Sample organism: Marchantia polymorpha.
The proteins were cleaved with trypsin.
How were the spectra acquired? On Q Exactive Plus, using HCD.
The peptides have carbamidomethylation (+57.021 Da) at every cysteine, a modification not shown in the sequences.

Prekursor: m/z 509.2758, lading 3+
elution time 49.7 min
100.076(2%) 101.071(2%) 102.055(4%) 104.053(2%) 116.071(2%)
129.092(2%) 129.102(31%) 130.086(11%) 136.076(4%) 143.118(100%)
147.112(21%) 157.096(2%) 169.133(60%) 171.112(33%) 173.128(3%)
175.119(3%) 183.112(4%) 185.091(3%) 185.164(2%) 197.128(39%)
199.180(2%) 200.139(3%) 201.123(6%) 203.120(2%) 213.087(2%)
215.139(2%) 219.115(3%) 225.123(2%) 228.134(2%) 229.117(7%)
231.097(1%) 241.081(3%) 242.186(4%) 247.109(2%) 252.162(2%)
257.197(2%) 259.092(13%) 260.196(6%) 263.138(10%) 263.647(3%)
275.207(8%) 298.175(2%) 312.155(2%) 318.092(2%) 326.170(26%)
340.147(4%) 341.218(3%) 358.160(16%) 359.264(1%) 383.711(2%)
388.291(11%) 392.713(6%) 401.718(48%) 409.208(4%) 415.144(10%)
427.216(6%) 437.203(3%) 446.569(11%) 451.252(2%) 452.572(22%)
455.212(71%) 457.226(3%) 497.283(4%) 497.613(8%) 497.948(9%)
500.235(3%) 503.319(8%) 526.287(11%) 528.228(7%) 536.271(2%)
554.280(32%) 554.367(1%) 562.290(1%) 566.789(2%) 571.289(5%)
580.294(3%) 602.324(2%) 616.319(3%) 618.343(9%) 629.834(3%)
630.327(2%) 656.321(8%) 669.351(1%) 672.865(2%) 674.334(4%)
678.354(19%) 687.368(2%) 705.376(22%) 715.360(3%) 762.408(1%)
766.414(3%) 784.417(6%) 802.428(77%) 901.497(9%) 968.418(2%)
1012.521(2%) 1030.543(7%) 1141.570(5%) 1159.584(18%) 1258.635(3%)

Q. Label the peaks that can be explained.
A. 147.112: y1 +K, 275.207: y2 +K, 388.291: y3 +L, 503.319: y4 +D, 252.162: y4++, 618.343: y5 +D, 705.376: y6 +S, 802.428: y7 +P, 401.718: y7++, 901.497: y8 +V, 451.252: y8++, 1030.543: y9 +E, 1159.584: y10 +E, 580.294: y10++, 629.834: y11++ +V, 678.354: y12++ +P, 452.572: y12+++, 171.112: b2 +AV, 129.102: y1-H2O, 130.086: y1-NH3, 257.197: y2-H2O, 687.368: y6-H2O, 784.417: y7-H2O, 392.713: y7-H2O++, 1012.521: y9-H2O, 1141.570: y10-H2O, 571.289: y10-H2O++, 669.351: y12-H2O++, 143.118: a2, 157.096: int(PS-CO), 169.133: int(VP-CO), 185.091: int(PS), 197.128: int(VP), 201.123: int(VE-CO), 229.117: int(VE), 231.097: int(EE-CO), 241.081: int(EE-H2O), 242.186: int(LK), 259.092: int(EE), 318.092: int(SDD), 326.170: int(PVE), 340.147: int(VEE-H2O), 358.160: int(VEE), 415.144: int(PSDD), 455.212: int(PVEE), 457.226: int(VEEV), 528.228: int(PSDDL), 554.280: int(PVEEV), 656.321: int(PSDDLK), 102.055: imm E

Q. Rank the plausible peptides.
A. AVPVEEVPSDDLKK, confident